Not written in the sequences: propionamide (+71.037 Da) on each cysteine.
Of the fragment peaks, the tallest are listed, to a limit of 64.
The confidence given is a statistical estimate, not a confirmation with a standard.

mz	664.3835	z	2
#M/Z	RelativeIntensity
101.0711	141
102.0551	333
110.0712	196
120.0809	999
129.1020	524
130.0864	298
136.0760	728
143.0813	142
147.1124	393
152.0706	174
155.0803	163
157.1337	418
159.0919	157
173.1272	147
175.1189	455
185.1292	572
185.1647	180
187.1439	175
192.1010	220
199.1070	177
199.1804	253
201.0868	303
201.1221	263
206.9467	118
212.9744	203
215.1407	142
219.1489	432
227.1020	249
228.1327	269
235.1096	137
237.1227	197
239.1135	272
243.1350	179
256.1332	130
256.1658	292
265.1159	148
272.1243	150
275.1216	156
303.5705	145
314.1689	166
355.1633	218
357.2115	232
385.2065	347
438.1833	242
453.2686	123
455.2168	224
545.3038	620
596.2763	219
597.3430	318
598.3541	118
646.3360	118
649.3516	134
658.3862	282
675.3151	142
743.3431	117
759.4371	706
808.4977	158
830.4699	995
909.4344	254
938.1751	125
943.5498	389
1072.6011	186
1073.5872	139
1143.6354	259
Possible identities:
1) LAAELATLGALER, confident, 99%
PTMs: none; Chemical formula: C58H102N16O19; Intensity explained: 37%; Cleavages seen: 8 of 12; Species: Bos taurus; Observed mass: 1326.752 Da
Assigned peaks: Imm-E at 102.0551, a2 at 157.1337, y1 at 175.1189, b2 at 185.1292, b3 at 256.1658, int AAE at 272.1243, int AEL at 314.1689, a4 at 357.2115, b4 at 385.2065, y5 at 545.3038, y6 at 658.3862, y7 at 759.4371, y8 at 830.4699, y9 at 943.5498, y10 at 1072.6011, y11 at 1143.6354

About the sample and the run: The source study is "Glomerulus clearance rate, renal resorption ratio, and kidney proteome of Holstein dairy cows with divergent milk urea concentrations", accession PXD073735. Taxon: Bos taurus. Experimental condition: strain: German Holstein; material: kidney cortex and medulla; medium: total mixed ration, 15% crude protein. The proteins were cleaved with trypsin. Instrument = Q Exactive HF.